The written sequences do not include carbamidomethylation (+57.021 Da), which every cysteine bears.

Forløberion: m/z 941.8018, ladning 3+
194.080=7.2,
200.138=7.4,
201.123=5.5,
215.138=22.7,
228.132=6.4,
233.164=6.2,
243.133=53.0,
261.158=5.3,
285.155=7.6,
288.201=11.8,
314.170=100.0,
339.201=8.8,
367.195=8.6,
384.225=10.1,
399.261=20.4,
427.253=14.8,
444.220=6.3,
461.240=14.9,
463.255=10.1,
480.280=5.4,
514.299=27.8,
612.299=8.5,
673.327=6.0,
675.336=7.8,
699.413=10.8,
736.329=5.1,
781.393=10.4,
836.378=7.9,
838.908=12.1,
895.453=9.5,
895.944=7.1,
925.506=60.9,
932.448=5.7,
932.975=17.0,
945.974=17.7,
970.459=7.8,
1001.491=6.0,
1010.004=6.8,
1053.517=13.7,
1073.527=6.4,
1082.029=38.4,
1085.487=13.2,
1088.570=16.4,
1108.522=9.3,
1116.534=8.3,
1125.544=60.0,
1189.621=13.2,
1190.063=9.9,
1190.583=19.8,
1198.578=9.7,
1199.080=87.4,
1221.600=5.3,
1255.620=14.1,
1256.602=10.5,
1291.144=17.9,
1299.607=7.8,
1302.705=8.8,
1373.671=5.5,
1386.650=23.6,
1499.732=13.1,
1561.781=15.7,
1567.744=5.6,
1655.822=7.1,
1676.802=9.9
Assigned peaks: y2+ +LR at 288.201, y4+ +PE at 514.299, y6+ +GK at 699.413, y8+ +PE at 925.506, y8++ at 463.255, y9+ +Y at 1088.570, y10+ +T at 1189.621, y11+ +L at 1302.705, y14+ +GSD at 1561.781, y14++ at 781.393, y15+ +N[+0.9840] at 1676.802, y15++ at 838.908, y16++ +L at 895.453, y17++ +T at 945.974, y18++ +Q at 1010.004, y19++ +S at 1053.517, y20++ +G at 1082.029, y21++ +S at 1125.544, y22++ +F at 1199.080, y23++ +I at 1255.620, y24++ +A at 1291.144, b2+ +IE at 243.133, b3+ +A at 314.170, b4+ +I at 427.253, y18-NH3++ at 1001.491, y21-H2O++ at 1116.534, y22-H2O++ at 1190.063, a2+ at 215.138, a4+ at 399.261, int. IF-CO at 233.164, int. IF at 261.158, int. EAIF at 461.240
Assignment: IEAIFSGSQTLN[+0.9840]GSDLTYPEGKPELR
Confidence: 0.99
Molecular formula: C124H195N31O44; Monoisotopic mass: 2822.3974 Da; Error: -4.9 ppm; Matched intensity: 72%; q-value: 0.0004; Observed mass: 2822.384 Da; Residues the ladder does not order: I1-E2, G13-D15, P19-E20, G21-K22, P23-E24, L25-R26

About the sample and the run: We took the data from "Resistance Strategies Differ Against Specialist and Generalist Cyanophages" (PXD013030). Sample conditions: organism: Synechococcus; treatment: cyanophage infection. The proteins were cleaved with trypsin. Instrument: Q Exactive, HCD.